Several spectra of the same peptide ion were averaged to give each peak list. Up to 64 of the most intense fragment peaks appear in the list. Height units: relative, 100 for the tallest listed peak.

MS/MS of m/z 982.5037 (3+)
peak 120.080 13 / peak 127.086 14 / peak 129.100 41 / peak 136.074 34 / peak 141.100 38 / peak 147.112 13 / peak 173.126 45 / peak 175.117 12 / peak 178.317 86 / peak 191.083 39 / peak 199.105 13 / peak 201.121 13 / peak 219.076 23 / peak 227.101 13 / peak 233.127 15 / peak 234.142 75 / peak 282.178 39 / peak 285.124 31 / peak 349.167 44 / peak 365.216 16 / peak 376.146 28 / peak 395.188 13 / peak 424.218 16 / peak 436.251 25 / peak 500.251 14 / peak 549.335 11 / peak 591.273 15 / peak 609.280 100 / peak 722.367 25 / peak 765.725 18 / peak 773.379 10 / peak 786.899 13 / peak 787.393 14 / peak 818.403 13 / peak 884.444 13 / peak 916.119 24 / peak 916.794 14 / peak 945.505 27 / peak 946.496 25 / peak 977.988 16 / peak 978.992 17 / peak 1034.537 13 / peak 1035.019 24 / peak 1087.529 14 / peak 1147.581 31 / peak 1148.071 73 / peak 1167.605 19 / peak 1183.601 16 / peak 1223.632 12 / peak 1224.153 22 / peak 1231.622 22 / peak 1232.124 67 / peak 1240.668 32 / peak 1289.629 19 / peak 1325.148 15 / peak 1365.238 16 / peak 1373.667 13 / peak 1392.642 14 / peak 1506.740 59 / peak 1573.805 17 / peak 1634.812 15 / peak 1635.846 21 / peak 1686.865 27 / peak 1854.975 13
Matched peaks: 147.112 -> y1+ +K, 234.142 -> y2+ +S, 349.167 -> y3+ +N[+0.9840], 609.280 -> y5+ +PY, 722.367 -> y6+ +L, 977.988 -> y17++, 1034.537 -> y18++ +L, 1147.581 -> y20++ +PE, 1231.622 -> y22++ +PA, 201.121 -> b2+ +SI, 129.100 -> y1-H2O+, 591.273 -> y5-H2O+, 173.126 -> a2+, 282.178 -> int IPA, 376.146 -> int PYN[+0.9840], 395.188 -> int PAPE, 136.074 -> immonium Y, 1148.071 -> y20++ M+1
Hits:
* SIPADPAPELGLDTSRPIMYVLPYN[+0.9840]SK (90%)
Calculated monoisotopic mass: 2944.4892 Da | Matched intensity: 39% | Bonds covered: 10 of 26 | Source protein: Glycerol-3-phosphate acyltransferase (plsB, P0A7A7) | Residues: 24-50 | Taxon: Escherichia coli | Order not shown by the fragments: S1-I2, P3-D5, P6-A7, P8-E9, G11-V21, P23-Y24

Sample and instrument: Species sampled: Escherichia coli. Peptide fragmentation: HCD.